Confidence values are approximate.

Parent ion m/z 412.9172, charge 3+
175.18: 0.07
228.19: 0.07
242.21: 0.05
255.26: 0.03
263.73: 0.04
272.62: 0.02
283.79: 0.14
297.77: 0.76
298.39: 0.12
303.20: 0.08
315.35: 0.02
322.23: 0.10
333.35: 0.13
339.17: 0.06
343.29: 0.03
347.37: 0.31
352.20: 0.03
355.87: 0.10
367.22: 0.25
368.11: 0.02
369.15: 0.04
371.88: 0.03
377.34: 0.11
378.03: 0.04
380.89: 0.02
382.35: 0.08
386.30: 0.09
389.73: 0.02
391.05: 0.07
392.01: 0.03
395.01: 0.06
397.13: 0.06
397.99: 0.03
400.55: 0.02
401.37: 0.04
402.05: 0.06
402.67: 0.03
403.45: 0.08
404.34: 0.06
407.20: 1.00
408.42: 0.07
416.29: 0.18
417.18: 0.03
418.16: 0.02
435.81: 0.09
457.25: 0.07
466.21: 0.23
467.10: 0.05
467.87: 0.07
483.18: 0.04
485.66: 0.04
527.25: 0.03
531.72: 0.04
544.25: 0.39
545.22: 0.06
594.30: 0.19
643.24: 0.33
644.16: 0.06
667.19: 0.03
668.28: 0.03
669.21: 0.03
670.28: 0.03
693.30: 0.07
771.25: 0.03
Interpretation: [TMT6plex]-HVQVQLQR
Conf.: 99%
Modified residues: a TMT 6/10/11-plex tag on the N-terminus
Monoisotopic mass: 1235.7301 Da
Mass error: -0.3 ppm
Matched intensity: 66%
Bond coverage: 7 of 7
Source protein: Protein phosphatase 1 regulatory subunit 3E (Ppp1r3e, Q8BRJ4)
Protein positions: 115-122
Taxon: Mus musculus
Precursor neutral mass: 1235.730 Da
Peaks accounted for: 407.20: p-H2O+++, 297.77: b3++, 544.25: y4, 643.24: y5, 347.37: b4++, 367.22: b1, 466.21: b2, 594.30: b3, 416.29: y3, 322.23: y5++, 386.30: y6++, 435.81: y7++, 303.20: y2, 693.30: b4, 175.18: y1, 644.16: y5 isotope, 545.22: y4 isotope, 467.10: b2 isotope, 417.18: y3 isotope, 368.11: b1 isotope

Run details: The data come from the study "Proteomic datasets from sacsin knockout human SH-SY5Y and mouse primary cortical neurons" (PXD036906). This sample is of Mus musculus origin. The protease here was trypsin. Fragmentation mode: CID. The fragment scans are low resolution (about ±0.5 m/z).